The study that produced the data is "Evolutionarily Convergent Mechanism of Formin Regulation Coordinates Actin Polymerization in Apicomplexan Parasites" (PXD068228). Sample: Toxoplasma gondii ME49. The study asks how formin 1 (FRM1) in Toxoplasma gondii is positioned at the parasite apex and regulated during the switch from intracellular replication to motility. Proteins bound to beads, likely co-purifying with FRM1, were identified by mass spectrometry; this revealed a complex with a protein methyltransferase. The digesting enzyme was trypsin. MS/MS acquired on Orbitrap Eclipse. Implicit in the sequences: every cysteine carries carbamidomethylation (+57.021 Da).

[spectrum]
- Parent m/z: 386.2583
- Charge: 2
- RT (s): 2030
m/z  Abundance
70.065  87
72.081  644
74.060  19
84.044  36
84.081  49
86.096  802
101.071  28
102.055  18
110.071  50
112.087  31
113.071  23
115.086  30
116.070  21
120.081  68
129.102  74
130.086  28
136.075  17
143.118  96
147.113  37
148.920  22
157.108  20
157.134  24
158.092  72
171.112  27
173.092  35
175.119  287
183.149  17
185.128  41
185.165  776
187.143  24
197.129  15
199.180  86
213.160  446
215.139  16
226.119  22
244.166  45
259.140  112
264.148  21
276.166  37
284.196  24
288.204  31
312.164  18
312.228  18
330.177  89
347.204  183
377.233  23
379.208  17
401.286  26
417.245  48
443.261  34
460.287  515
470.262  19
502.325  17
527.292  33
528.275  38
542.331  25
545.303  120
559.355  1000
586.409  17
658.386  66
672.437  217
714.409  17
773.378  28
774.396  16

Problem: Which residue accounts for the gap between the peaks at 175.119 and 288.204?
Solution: The residue mass of leucine or isoleucine (L/I) is 113.084, which matches the gap of 113.085.

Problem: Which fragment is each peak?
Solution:
| m/z | ion |
|---|---|
| 175.12 | y1 |
| 288.20 | y2 |
| 401.29 | y3 |
| 559.36 | y5 |
| 672.44 | y6 |
| 213.16 | b2 |
| 284.20 | b3 |
| 157.11 | y1-H2O |
| 158.09 | y1-NH3 |
| 542.33 | y5-NH3 |
| 185.17 | a2 |
| 157.13 | LA-CO internal |
| 185.13 | LA internal |
| 72.08 | Imm-V |
| 86.10 | Imm-L/I |
| 112.09 | Imm-R-NH3 |

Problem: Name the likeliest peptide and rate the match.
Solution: VLASLLR (prob. 98%)